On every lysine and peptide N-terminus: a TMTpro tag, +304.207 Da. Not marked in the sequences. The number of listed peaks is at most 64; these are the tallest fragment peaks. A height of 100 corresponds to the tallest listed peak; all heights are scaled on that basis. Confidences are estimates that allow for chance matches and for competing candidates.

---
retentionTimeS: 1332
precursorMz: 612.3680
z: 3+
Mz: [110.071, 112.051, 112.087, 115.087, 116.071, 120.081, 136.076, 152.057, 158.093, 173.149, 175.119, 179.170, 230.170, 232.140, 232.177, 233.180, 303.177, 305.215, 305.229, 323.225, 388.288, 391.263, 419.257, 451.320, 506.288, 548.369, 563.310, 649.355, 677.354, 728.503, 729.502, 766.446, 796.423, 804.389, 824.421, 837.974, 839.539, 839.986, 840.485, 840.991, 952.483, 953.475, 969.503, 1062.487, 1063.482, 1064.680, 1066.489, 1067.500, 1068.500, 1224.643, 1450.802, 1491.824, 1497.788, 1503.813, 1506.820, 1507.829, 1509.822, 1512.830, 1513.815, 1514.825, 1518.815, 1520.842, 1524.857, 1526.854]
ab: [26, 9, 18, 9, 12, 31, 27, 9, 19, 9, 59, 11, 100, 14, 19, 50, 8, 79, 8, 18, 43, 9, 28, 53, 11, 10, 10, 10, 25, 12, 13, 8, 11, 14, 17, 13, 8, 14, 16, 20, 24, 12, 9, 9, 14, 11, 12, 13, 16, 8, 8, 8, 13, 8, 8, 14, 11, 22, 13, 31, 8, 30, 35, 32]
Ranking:
1) NSGNFQKK, probability 99%
Modifications: only the fixed ones
Explained intensity: 25%
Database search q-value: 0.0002
Organism: Homo sapiens
Observed mass: 1834.082 Da
Peaks accounted for: {"305.215": "intact tag", "451.320": "y1+", "120.081": "immonium F", "419.257": "b1+", "677.354": "b4+", "952.483": "b6+", "824.421": "b5+", "506.288": "b2+", "796.423": "a5+", "649.355": "a4+", "563.310": "b3+", "391.263": "a1+"}

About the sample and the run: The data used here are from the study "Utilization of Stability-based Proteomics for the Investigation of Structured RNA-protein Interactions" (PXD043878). The specimen is from Homo sapiens. Recorded for this sample: strain: LNCaP; material: nuclear lysate. Digestion was done with trypsin. The peptide ions were fragmented by HCD; the mass spectrometer was Orbitrap Exploris 480.